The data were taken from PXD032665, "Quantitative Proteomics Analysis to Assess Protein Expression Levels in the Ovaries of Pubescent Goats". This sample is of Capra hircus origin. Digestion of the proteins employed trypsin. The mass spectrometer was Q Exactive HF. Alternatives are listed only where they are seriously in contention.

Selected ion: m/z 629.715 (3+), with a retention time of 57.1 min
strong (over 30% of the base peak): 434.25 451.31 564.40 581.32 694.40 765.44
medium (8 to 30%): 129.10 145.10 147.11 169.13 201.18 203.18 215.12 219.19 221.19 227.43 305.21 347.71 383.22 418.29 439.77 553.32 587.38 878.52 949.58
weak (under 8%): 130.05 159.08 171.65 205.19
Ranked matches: {"[iTRAQ8plex]-EFLALASSSLLK[iTRAQ8plex]": "99%"}
Modified residues: an iTRAQ 8-plex tag on the N-terminus and an iTRAQ 8-plex tag on K12 | Formula: C73[13C]14H147N19[15N]2O24 | Calculated mass: 1886.1338 Da | Intensity explained: 59% | Backbone bonds with an ion: 7 of 11 | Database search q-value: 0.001 | Order not shown by the fragments: A6-L10
Fragment annotation: internal-AS at 159.08 | intact tag at 305.21 | b(1) at 434.25 | y(1) at 451.31 | a(2) at 553.32 | y(2) at 564.40 | b(2) at 581.32 | b(3) at 694.40 | b(4) at 765.44 | b(5) at 878.52